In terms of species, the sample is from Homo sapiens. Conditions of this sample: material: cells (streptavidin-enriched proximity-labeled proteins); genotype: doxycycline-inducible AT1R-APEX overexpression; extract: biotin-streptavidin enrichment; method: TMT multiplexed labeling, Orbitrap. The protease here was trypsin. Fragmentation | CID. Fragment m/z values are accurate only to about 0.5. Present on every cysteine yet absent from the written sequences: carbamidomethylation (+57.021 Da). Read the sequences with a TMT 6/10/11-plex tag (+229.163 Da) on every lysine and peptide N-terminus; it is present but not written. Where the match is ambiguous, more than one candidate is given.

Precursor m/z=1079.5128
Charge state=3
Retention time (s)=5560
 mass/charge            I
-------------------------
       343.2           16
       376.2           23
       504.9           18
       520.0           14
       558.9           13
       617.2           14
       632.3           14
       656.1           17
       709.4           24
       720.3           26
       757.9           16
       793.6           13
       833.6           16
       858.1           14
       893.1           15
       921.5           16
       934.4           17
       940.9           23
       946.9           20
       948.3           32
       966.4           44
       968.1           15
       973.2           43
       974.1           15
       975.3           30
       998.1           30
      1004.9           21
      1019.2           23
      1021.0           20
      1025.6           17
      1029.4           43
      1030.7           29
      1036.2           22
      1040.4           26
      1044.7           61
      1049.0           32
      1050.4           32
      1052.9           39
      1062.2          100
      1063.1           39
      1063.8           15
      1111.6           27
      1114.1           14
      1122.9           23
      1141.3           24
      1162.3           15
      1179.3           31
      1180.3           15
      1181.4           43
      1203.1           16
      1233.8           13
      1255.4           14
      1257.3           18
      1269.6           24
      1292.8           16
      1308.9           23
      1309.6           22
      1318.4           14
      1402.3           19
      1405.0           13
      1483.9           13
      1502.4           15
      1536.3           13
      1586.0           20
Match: LPESENLQEFWDNLIGGVDMVTDDDR
Confidence in the match: 0.90
Modified residues: only the fixed ones; Calculated mass: 3235.5182 Da; Protein: Fatty acid synthase (FASN, P49327); Measured neutral mass: 3235.517 Da; Order not fixed by the main ion series: P2-Q8, F10-L14, G16-V18, D19-M20, T22-R26
Identified fragments:
mz,ion
343.2,b1
720.3,y6
948.3,y8-H2O
966.4,y8
973.2,b14^2
1029.4,b15^2
1049.0,y18^2
1269.6,b9
1308.9,b21^2